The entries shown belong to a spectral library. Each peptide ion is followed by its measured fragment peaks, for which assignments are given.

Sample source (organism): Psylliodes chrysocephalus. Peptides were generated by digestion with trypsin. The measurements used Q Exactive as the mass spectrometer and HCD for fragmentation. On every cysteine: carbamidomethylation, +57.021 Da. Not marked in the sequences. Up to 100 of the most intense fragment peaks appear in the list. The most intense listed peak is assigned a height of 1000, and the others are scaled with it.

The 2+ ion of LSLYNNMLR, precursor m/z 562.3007
* 84.045 (int. 25)
* 86.097 (int. 1000) Imm-L/I
* 88.040 (int. 20)
* 90.040 (int. 13)
* 104.053 (int. 37) Imm-M
* 110.072 (int. 60)
* 120.081 (int. 112)
* 125.107 (int. 19)
* 129.102 (int. 38)
* 130.086 (int. 12)
* 133.043 (int. 24)
* 136.076 (int. 237) Imm-Y
* 147.113 (int. 32)
* 155.118 (int. 44)
* 157.134 (int. 34)
* 159.112 (int. 37)
* 165.054 (int. 25)
* 171.114 (int. 20)
* 171.149 (int. 84)
* 173.128 (int. 350) a2
* 175.119 (int. 203) y1
* 181.098 (int. 29)
* 182.081 (int. 54)
* 183.113 (int. 63) b2-H2O
* 185.129 (int. 30)
* 185.165 (int. 23)
* 187.108 (int. 39)
* 187.144 (int. 60)
* 193.097 (int. 25)
* 199.108 (int. 26)
* 199.144 (int. 68)
* 200.140 (int. 30)
* 201.123 (int. 287) b2
* 212.104 (int. 23)
* 215.103 (int. 25)
* 215.139 (int. 33)
* 216.099 (int. 24)
* 219.112 (int. 20)
* 229.119 (int. 20)
* 233.094 (int. 26)
* 243.135 (int. 21)
* 249.159 (int. 128) int. LY-CO
* 250.119 (int. 48) int. YN-CO
* 271.177 (int. 31) y2-NH3
* 277.154 (int. 37) int. LY
* 278.114 (int. 30) int. YN
* 280.165 (int. 40)
* 288.203 (int. 118) y2
* 296.197 (int. 193) b3-H2O
* 298.134 (int. 19)
* 298.177 (int. 63)
* 311.169 (int. 17)
* 314.208 (int. 26) b3
* 369.249 (int. 19)
* 385.174 (int. 23)
* 388.674 (int. 21)
* 397.245 (int. 27)
* 405.701 (int. 36) y6^2
* 415.174 (int. 31)
* 419.242 (int. 42) y3
* 446.272 (int. 145)
* 453.723 (int. 28)
* 462.240 (int. 22) y7^2
* 533.285 (int. 88) y4
* 577.294 (int. 27)
* 583.762 (int. 20)
* 591.770 (int. 41)
* 592.271 (int. 95)
* 602.312 (int. 23)
* 620.317 (int. 20)
* 630.304 (int. 32) y5-NH3
* 641.808 (int. 28)
* 647.329 (int. 401) y5
* 660.366 (int. 94)
* 661.380 (int. 71)
* 665.322 (int. 25)
* 676.357 (int. 21)
* 690.818 (int. 21)
* 699.314 (int. 44)
* 699.819 (int. 49)
* 707.348 (int. 55)
* 733.823 (int. 35)
* 734.330 (int. 47)
* 742.834 (int. 18)
* 743.338 (int. 27)
* 778.389 (int. 41)
* 791.399 (int. 24)
* 793.364 (int. 36) y6-NH3
* 796.366 (int. 53)
* 799.374 (int. 25)
* 806.406 (int. 12)
* 810.393 (int. 564) y6
* 906.451 (int. 27) y7-NH3
* 909.453 (int. 25)
* 923.475 (int. 260) y7
* 925.454 (int. 62)
* 992.506 (int. 21) y8-H2O
* 993.496 (int. 23)
* 1010.508 (int. 246) y8
* 1020.502 (int. 33)
Probability correct: 99%

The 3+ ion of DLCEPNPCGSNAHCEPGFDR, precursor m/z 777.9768
* 167.081 (int. 13)
* 175.119 (int. 124) y1
* 181.060 (int. 11)
* 184.108 (int. 19) int. PN-CO
* 199.071 (int. 77)
* 201.123 (int. 370) a2
* 212.103 (int. 148) int. PN
* 227.103 (int. 20) int. EP
* 228.134 (int. 12)
* 229.118 (int. 177) b2
* 246.145 (int. 52)
* 258.091 (int. 14) int. PC
* 262.086 (int. 82) int. CE-CO
* 272.070 (int. 14) int. CE-H2O
* 273.053 (int. 13)
* 288.204 (int. 22)
* 290.080 (int. 255) int. CE
* 298.140 (int. 179)
* 305.127 (int. 20)
* 323.136 (int. 11)
* 340.153 (int. 11)
* 361.156 (int. 18) a3
* 371.134 (int. 14) b3-H2O
* 389.148 (int. 241) b3
* 399.189 (int. 11)
* 405.110 (int. 13)
* 427.184 (int. 153)
* 430.139 (int. 12)
* 431.156 (int. 13)
* 490.200 (int. 12)
* 509.215 (int. 10) y8^2
* 518.191 (int. 46) b4
* 518.752 (int. 12)
* 535.215 (int. 72)
* 549.315 (int. 52)
* 587.224 (int. 16) int. PCGSNA
* 588.345 (int. 11)
* 591.288 (int. 213) y5
* 604.304 (int. 11)
* 605.580 (int. 86)
* 645.441 (int. 11)
* 648.266 (int. 13)
* 665.598 (int. 12)
* 673.783 (int. 64) y12^2
* 695.941 (int. 16)
* 696.262 (int. 18)
* 705.766 (int. 11)
* 714.289 (int. 13)
* 720.326 (int. 40) y6
* 724.276 (int. 15)
* 731.365 (int. 125)
* 753.794 (int. 57) y13^2
* 755.829 (int. 13)
* 760.329 (int. 20)
* 761.321 (int. 11)
* 769.331 (int. 72)
* 784.809 (int. 13)
* 793.321 (int. 66) y14-H2O^2
* 793.809 (int. 68) y14-NH3^2
* 802.322 (int. 1000) y14^2
* 850.828 (int. 21) y15-NH3^2
* 859.345 (int. 127) y15^2
* 862.367 (int. 11)
* 863.475 (int. 105)
* 864.825 (int. 74)
* 880.359 (int. 82) y7
* 898.853 (int. 18) y16-H2O^2
* 899.359 (int. 97) y16-NH3^2
* 907.871 (int. 761) y16^2
* 935.379 (int. 12)
* 939.421 (int. 12)
* 963.386 (int. 185) y17-H2O^2
* 964.374 (int. 62)
* 972.385 (int. 46) y17^2
* 1013.352 (int. 18)
* 1017.417 (int. 98) y8
* 1043.904 (int. 38) y18-NH3^2
* 1052.397 (int. 45) y18^2
* 1052.915 (int. 65)
* 1088.447 (int. 43) y9
* 1095.397 (int. 15)
* 1202.493 (int. 15) y10
* 1224.445 (int. 47)
* 1289.532 (int. 12) y11
* 1346.545 (int. 44) y12
* 1469.565 (int. 36)
* 1470.595 (int. 13)
* 1603.629 (int. 65) y14
* 1640.606 (int. 11)
Probability correct: 99%